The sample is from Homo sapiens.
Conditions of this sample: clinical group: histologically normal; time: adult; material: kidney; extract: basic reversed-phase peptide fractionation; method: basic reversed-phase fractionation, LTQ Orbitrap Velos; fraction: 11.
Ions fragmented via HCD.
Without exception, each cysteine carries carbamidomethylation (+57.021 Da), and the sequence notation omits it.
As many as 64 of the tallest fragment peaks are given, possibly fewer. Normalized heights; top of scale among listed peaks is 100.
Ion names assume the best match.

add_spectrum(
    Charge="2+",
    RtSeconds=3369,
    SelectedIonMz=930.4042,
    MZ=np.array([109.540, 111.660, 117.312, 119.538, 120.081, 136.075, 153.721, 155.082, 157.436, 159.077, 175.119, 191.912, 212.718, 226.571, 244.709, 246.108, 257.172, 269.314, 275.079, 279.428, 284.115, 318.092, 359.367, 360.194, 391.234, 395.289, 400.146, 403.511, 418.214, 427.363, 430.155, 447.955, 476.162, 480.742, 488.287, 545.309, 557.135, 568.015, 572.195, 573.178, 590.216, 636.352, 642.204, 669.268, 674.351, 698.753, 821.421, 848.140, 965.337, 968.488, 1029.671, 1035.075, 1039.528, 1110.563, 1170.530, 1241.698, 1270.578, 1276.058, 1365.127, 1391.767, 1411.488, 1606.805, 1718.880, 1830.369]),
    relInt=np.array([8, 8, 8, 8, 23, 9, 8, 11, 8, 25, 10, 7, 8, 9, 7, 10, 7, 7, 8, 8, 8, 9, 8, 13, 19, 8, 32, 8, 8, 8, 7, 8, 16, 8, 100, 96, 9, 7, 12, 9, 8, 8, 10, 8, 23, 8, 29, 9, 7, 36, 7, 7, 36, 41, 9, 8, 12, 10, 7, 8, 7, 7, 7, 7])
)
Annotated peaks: 391.234 -> y3 +PFK, 488.287 -> y4 +P, 545.309 -> y5 +G, 674.351 -> y6 +E, 821.421 -> y7 +F, 968.488 -> y8 +F, 1039.528 -> y9 +A, 1110.563 -> y10 +A, 159.077 -> b2 +TG, 246.108 -> b3 +S, 476.162 -> b5 +DD, 572.195 -> b6-H2O, 573.178 -> b6-NH3, 155.082 -> internal-GP, 275.079 -> internal-NC, 318.092 -> internal-SDD, 120.081 -> Imm-F
Candidate sequences:
* TGSDDNCAAFFEGPPFK (near certain)
Chemical formula: C82H114N20O28S; Precursor mass error: +5.7 ppm; Share of listed intensity explained: 55%; Backbone bonds with an ion: 11 of 16; Protein: WD repeat-containing protein 1 (WDR1, O75083); Order not fixed by the main ion series: T1-G2, N6-C7, P15-K17